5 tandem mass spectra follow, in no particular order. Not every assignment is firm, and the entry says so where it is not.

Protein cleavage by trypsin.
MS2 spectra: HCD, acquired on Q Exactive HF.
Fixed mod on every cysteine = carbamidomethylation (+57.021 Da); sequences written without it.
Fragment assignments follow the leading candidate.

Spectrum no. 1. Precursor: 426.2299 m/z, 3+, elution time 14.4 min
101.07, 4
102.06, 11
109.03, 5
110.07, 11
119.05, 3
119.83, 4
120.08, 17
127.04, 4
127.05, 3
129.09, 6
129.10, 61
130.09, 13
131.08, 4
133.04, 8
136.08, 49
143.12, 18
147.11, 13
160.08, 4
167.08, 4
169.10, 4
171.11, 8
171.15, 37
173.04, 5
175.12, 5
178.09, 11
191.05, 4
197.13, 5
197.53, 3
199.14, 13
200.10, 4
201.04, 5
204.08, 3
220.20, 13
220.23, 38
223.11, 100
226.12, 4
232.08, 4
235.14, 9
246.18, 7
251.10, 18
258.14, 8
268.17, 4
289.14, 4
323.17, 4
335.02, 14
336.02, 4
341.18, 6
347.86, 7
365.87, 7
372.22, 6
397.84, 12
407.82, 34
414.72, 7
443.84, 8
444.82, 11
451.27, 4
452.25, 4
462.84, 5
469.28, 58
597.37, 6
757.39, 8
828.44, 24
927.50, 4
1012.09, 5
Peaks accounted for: {"101.07": "imm(Q)", "129.10": "y1-H2O", "130.09": "y1-NH3", "133.04": "imm(C(cam))", "136.08": "imm(Y)", "143.12": "internal VA-CO", "147.11": "y1", "171.11": "internal VA", "171.15": "internal VV-CO", "199.14": "internal VV", "204.08": "internal AC-CO", "223.11": "a2", "232.08": "internal AC", "235.14": "y4++", "251.10": "b2", "258.14": "y2-NH3", "323.17": "internal PPQ", "372.22": "y3", "414.72": "y7++", "451.27": "y4-H2O", "452.25": "y4-NH3", "469.28": "y4", "597.37": "y5", "757.39": "y6", "828.44": "y7", "927.50": "y8"}
Best hit: SYVVACKPPQK, 99%
Chemical formula: C57H93N15O16S
Measured neutral mass: 1275.668 Da
Residues the ladder does not order: S1-Y2, P9-Q10

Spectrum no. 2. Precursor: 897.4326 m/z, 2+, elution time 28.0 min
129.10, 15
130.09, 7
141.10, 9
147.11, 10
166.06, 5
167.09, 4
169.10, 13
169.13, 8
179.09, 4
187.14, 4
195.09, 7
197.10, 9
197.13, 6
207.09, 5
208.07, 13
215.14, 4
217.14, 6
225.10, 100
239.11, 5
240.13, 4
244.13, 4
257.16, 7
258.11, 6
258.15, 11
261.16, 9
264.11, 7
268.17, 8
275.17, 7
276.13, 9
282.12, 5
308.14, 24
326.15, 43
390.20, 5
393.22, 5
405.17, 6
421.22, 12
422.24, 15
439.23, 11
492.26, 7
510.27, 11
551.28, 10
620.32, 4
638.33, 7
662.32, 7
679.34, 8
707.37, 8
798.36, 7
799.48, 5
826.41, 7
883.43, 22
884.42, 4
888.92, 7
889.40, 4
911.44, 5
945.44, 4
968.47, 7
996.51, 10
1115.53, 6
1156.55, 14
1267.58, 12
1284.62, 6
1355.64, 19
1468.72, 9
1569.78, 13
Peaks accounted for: {"129.10": "y1-H2O", "130.09": "y1-NH3", "147.11": "y1", "187.14": "internal TL-CO", "197.10": "a2", "197.13": "internal TL-H2O", "207.09": "b2-H2O", "215.14": "internal TL", "225.10": "b2", "239.11": "internal HT", "257.16": "y2-H2O", "258.11": "internal QE", "258.15": "y2-NH3", "275.17": "y2", "276.13": "internal FQ", "308.14": "b3-H2O", "326.15": "b3", "421.22": "b4-H2O", "422.24": "y3", "439.23": "b4", "492.26": "b5-H2O", "510.27": "b5", "551.28": "y4", "620.32": "b6-H2O", "638.33": "b6", "662.32": "y5-NH3", "679.34": "y5", "798.36": "b7", "826.41": "y6", "883.43": "y7", "888.92": "prec-NH3++", "911.44": "b8", "968.47": "b9", "996.51": "y8", "1115.53": "b10", "1156.55": "y9", "1267.58": "y10-NH3", "1355.64": "y11", "1468.72": "y12", "1569.78": "y13"}
Best hit: SHTLAQCLGFQEFQK, 99%
Chemical formula: C79H120N22O24S
Measured neutral mass: 1792.851 Da
Residues the ladder does not order: S1-H2

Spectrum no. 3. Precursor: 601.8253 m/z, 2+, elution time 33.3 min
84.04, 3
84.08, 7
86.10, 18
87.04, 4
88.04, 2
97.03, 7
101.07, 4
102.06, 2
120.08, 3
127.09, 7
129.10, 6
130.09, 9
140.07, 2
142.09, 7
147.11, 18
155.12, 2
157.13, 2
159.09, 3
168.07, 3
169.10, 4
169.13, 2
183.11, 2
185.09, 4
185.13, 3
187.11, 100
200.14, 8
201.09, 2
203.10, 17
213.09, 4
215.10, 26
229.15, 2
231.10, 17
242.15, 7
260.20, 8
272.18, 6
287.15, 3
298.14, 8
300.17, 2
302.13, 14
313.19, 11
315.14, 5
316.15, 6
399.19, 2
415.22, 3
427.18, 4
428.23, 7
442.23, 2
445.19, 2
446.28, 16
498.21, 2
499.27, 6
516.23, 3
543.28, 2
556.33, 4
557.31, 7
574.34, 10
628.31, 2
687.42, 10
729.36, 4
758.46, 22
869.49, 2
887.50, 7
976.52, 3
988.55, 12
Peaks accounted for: {"84.04": "imm(E-H2O)", "84.08": "imm(K-NH3)", "86.10": "imm(L/I)", "88.04": "a1", "101.07": "imm(Q)", "102.06": "imm(E)", "129.10": "y1-H2O", "130.09": "y1-NH3", "147.11": "y1", "157.13": "internal AI-CO", "159.09": "imm(W)", "185.13": "internal AI", "187.11": "a2", "201.09": "internal EA", "203.10": "internal TE-CO", "213.09": "internal TE-H2O", "215.10": "b2", "231.10": "internal TE", "242.15": "internal IQ", "260.20": "y2", "272.18": "internal WI-CO", "287.15": "internal QW-CO", "298.14": "b3-H2O", "300.17": "internal WI", "302.13": "internal TEA", "313.19": "internal AIQ", "315.14": "internal QW", "316.15": "b3", "415.22": "internal TEAI", "427.18": "b4-H2O", "428.23": "internal IQW", "442.23": "internal EAIQ", "445.19": "b4", "446.28": "y3", "498.21": "b5-H2O", "499.27": "internal AIQW", "516.23": "b5", "557.31": "y4-NH3", "574.34": "y4", "687.42": "y5", "758.46": "y6", "869.49": "y7-H2O", "887.50": "y7", "988.55": "y8"}
Best hit: DVTEAIQWIK, 99%
Chemical formula: C55H87N13O17
Measured neutral mass: 1201.636 Da
Residues the ladder does not order: D1-V2

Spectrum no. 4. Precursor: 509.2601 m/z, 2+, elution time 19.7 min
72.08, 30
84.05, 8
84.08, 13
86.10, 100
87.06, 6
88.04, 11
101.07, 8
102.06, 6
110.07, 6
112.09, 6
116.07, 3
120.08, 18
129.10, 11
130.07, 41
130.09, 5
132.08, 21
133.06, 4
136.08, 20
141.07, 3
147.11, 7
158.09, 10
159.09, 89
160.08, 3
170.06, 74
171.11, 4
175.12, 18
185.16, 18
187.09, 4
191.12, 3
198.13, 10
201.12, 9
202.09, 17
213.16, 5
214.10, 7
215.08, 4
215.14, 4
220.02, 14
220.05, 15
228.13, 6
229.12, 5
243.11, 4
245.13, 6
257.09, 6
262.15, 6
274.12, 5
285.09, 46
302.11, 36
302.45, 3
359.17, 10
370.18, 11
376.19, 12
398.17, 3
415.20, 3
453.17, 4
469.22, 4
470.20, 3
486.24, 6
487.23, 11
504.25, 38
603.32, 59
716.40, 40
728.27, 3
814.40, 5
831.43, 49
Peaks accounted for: {"86.10": "imm(L/I)", "88.04": "imm(D)", "112.09": "imm(R-NH3)", "158.09": "y1-NH3", "159.09": "imm(W)", "175.12": "y1", "201.12": "internal DL-CO", "229.12": "internal DL", "274.12": "a2", "302.11": "b2", "415.20": "b3", "486.24": "b4", "603.32": "y5", "716.40": "y6", "831.43": "y7"}
Best hit: WDLAM[Oxidation]LPR, 55%
Measured neutral mass: 1016.506 Da

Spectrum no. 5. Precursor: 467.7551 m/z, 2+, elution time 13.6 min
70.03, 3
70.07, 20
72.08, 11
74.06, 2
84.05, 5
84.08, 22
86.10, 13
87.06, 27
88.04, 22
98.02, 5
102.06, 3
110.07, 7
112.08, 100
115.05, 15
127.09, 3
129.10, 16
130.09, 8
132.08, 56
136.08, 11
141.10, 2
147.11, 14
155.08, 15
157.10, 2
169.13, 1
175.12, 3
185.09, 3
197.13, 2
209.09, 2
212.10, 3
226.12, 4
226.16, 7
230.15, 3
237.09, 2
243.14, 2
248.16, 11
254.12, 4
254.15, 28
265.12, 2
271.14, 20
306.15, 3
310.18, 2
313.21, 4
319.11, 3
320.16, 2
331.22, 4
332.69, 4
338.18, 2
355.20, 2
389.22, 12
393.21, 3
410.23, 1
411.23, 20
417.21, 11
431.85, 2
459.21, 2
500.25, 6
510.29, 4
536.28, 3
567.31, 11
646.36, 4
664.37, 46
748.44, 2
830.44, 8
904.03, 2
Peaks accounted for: {"70.07": "imm(P)", "72.08": "imm(V)", "74.06": "imm(T)", "84.08": "imm(K-NH3)", "87.06": "a1", "129.10": "y1-H2O", "130.09": "y1-NH3", "136.08": "imm(Y)", "147.11": "y1", "230.15": "y2-H2O", "248.16": "y2", "254.15": "internal PGV", "320.16": "internal GVY", "332.69": "y6++", "393.21": "y3-H2O", "411.23": "y3", "417.21": "internal PGVY", "510.29": "y4", "567.31": "y5", "646.36": "y6-H2O", "664.37": "y6"}
Best hit: NRPGVYTK, 90%
Chemical formula: C41H67N13O12
Measured neutral mass: 933.496 Da
Residues the ladder does not order: N1-R2